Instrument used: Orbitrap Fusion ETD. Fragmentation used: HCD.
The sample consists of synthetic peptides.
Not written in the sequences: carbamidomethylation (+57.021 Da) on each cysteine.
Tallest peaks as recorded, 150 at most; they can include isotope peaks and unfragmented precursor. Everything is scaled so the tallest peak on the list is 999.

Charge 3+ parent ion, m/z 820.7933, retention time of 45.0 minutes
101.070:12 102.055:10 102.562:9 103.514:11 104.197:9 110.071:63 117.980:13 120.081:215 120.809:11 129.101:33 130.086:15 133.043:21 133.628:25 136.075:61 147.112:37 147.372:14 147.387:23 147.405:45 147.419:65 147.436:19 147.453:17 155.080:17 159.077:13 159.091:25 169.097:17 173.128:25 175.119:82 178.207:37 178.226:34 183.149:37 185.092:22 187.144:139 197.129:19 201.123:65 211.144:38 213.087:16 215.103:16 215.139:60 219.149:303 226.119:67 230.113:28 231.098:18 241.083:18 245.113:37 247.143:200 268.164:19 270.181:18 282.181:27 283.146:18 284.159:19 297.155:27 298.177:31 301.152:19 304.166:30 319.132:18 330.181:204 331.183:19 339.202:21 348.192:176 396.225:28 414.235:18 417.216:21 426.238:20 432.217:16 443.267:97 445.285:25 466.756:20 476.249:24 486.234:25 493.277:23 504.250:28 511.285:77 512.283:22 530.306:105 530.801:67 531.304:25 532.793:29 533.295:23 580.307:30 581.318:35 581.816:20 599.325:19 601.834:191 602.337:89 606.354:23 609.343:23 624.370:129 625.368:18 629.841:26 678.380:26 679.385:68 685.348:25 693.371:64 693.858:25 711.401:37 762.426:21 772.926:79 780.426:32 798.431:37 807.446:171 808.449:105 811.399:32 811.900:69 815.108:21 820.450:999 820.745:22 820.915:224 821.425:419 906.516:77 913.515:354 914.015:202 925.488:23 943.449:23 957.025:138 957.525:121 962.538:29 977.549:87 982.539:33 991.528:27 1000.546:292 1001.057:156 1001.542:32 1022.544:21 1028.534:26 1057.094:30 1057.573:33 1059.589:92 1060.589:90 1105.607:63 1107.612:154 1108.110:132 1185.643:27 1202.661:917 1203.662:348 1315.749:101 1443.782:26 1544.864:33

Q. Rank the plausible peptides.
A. FVTISSPLATQIPQAVGAAYAAKR
Confidence: 0.99
Alternatives: none

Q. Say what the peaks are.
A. imm(Q) at 101.070; imm(F) at 120.081; imm(Y) at 136.075; int(VT-CO) at 173.128; y1 at 175.119; int(PL-CO) at 183.149; int(SP) at 185.092; int(TI-CO) at 187.144; int(TI-H2O) at 197.129; int(VT) at 201.123; int(PL) at 211.144; int(TI) at 215.139; a2 at 219.149; int(PQ) at 226.119; int(TQ) at 230.113; b2 at 247.143; int(PLA) at 282.181; int(PQA) at 297.155; int(SPL) at 298.177; int(ATQ) at 301.152; b3-H2O at 330.181; b3-H2O+i at 331.183; int(QIP) at 339.202; b3 at 348.192; int(PQAV) at 396.225; int(LATQ) at 414.235; b4-H2O at 443.267; y4 at 445.285; int(PLATQ) at 511.285; int(PLATQ)+i at 512.283; y12^2 at 601.834; y12^2+i at 602.337; int(PLATQI) at 624.370; int(PLATQI)+i at 625.368; y6 at 679.385; y15^2 at 772.926; y8 at 807.446; y8+i at 808.449; precursor-NH3^3 at 815.108; y9 at 906.516; y18^2 at 913.515; y18^2+i at 914.015; y19^2 at 957.025; y19^2+i at 957.525; y10 at 977.549; y20^2 at 1000.546; y20^2+i at 1001.057; y20^2+2i at 1001.542; y21^2 at 1057.094; y11 at 1105.607; y22^2 at 1107.612; y22^2+i at 1108.110; y12-NH3 at 1185.643; y12 at 1202.661; y12+i at 1203.662; y13 at 1315.749; y15 at 1544.864